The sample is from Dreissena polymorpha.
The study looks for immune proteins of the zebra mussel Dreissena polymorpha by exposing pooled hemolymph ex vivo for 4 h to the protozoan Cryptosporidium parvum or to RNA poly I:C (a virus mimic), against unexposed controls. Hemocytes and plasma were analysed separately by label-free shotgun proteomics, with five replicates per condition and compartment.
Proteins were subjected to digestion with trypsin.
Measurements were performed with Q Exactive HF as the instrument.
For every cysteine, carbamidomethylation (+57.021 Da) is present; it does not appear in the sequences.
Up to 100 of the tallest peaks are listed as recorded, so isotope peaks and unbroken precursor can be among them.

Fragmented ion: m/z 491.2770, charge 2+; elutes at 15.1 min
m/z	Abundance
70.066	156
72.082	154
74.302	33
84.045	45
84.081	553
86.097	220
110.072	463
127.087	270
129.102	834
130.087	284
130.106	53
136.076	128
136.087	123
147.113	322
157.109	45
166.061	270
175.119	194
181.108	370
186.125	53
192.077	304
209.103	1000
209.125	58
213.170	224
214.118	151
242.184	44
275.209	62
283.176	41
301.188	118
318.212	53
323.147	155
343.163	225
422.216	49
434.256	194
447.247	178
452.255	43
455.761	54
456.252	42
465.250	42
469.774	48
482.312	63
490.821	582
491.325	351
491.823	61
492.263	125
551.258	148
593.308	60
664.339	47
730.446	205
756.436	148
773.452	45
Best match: AHNVELK(+43.01)K 0.90
Modifications: carbamylation on K7
Molecular formula: C42H72N14O13
Precursor error: -0.9 ppm
Intensity explained: 59%
Source protein: Uncharacterized protein (DPMN_034226, A0A9D4M8K8)
Residues: 101-108
Assigned peaks: immonium V at 72.08 | immonium E-H2O at 84.05 | immonium K-NH3 at 84.08 | immonium L/I at 86.10 | immonium H at 110.07 | y1-H2O at 129.10 | y1-NH3 at 130.09 | y1-H2O+i at 130.11 | y1 at 147.11 | a2 at 181.11 | internal-NV-CO at 186.13 | b2 at 209.10 | internal-NV at 214.12 | y2-NH3 at 301.19 | y2 at 318.21 | b3 at 323.15 | internal-NVE at 343.16 | b4 at 422.22 | y7-NH3²⁺ at 447.25 | y7²⁺ at 455.76 | b5 at 551.26 | b6 at 664.34 | y6 at 773.45